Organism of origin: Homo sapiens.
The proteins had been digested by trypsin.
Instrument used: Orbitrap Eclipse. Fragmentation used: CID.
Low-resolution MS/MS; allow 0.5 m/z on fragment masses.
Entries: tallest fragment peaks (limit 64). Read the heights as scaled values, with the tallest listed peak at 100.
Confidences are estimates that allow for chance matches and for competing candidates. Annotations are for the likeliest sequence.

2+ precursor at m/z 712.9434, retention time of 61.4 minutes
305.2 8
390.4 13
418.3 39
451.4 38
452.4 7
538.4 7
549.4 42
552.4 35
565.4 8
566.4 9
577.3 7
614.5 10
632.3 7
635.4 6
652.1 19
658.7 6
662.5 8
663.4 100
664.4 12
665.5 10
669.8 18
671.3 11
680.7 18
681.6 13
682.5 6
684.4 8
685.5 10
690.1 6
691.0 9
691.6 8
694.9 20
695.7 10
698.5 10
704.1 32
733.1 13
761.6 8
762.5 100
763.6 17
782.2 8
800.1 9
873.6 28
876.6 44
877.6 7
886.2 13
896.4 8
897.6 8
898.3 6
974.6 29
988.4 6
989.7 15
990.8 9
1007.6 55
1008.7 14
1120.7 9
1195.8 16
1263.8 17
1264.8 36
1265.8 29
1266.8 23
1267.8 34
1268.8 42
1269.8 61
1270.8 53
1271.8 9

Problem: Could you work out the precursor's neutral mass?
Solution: That works out to 1423.872 Da: (m/z − 1.00728) × 2.

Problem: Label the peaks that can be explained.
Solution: y1 at 451.4, y2 at 552.4, y3 at 665.5, y4 at 762.5, y5 at 876.6, y6 at 1007.6, b1 at 418.3, b2 at 549.4, b3 at 663.4, b5 at 873.6, b6 at 974.6, a1 at 390.4, a3 at 635.4, parent-H2O++ at 704.1, y1 isotope at 452.4, b3 isotope at 664.4, y4 isotope at 763.6, y5 isotope at 877.6, y6 isotope at 1008.7

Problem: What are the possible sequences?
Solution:
#1 [+304.2071]-LMNPLTK[+304.2071] 99%

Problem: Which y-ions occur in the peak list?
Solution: y1, y2, y3, y4, y5 and y6.

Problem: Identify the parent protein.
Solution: Vesicular glutamate transporter 1 (SLC17A7, Q9P2U7), residues 284 to 290.

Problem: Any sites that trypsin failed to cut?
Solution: Missed cleavages: none.

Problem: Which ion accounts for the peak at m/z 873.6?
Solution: The signal at m/z 873.6 is annotated b5: the first 5 residues (LMNPL), charge 1+.